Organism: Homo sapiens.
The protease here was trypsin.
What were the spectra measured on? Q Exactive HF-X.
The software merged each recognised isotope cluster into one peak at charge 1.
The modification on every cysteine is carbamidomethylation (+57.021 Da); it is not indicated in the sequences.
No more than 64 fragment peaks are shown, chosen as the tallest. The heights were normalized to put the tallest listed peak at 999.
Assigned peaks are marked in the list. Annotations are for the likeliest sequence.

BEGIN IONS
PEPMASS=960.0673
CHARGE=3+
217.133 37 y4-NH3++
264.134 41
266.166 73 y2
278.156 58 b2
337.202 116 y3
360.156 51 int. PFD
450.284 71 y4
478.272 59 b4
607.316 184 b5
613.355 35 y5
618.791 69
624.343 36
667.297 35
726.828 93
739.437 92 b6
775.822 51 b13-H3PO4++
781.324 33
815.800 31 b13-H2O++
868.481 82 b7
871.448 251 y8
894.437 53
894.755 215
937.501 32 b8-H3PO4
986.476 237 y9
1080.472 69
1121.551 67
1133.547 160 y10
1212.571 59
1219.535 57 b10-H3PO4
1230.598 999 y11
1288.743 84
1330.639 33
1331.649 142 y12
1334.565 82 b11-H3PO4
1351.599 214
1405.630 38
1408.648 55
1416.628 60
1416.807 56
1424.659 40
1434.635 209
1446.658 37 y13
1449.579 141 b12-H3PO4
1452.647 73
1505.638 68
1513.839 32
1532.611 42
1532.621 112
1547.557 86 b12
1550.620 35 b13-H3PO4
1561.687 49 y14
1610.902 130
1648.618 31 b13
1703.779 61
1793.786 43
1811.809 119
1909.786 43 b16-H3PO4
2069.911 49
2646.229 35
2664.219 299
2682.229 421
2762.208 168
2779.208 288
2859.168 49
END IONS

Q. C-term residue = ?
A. Lysine, written K.

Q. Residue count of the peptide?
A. Residues: 24.

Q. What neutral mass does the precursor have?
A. Taking the proton mass 1.00728 off the m/z and then multiplying by 3 gives 2877.180 Da.

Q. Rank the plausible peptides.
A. R(+6)DSLEK(+4)ES(ph)S(ph)DDDTPFDGSNYLADK(+4) (prob. 99%)

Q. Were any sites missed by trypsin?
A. No missed sites.

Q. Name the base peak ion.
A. m/z 1230.598 represents y11, namely the last 11 residues (PFDGSNYLADK), charge 1+.